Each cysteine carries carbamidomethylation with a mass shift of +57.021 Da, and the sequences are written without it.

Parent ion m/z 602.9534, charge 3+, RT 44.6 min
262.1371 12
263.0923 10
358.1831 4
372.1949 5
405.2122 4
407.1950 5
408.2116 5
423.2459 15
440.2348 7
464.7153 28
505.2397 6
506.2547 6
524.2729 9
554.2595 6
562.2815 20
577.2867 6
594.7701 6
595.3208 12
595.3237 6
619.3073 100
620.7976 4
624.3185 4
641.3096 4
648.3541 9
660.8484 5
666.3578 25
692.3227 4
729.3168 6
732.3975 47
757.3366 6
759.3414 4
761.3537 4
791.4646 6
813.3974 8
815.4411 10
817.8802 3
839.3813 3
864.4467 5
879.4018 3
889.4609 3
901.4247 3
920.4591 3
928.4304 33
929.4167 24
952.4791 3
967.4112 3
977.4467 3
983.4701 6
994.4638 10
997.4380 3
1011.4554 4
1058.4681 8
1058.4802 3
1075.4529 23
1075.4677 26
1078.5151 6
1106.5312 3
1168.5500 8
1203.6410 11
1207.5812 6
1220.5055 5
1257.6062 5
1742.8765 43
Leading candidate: TAIHTAAM(+15.99)DM(+15.99)LGGSGVDK
Match confidence: 99%
Alternatives: none
Chemical formula: C73H123N21O28S2; Share of listed intensity explained: 53%; Taxon: Xenopus laevis; Neutral mass: 1805.838 Da; Stretches of unproven order: T1-A2, I3-T5, G13-V16, D17-K18
Fragment ions:
262.14  y(2)
358.18  y(8)-NH3++
407.20  b(8)++
464.72  b(9)++
524.27  b(5)
562.28  y(6)
594.77  b(11)++
595.32  b(6)
619.31  y(7)
648.35  b(7)-H2O
666.36  b(7)
732.40  y(8)
813.40  b(8)
817.88  y(16)++
928.43  b(9)
994.46  y(10)
1011.46  b(10)-CH4SO
1075.45  b(10)

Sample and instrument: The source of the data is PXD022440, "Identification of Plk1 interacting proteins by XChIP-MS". Species sampled: Xenopus laevis. Experimental condition: material: chromatin immunoprecipitate from sperm nuclei replicated in egg extract; extract: formaldehyde cross-linked chromatin immunoprecipitation, in-gel tryptic digest. The proteins underwent trypsin digestion. Run on TripleTOF 4600.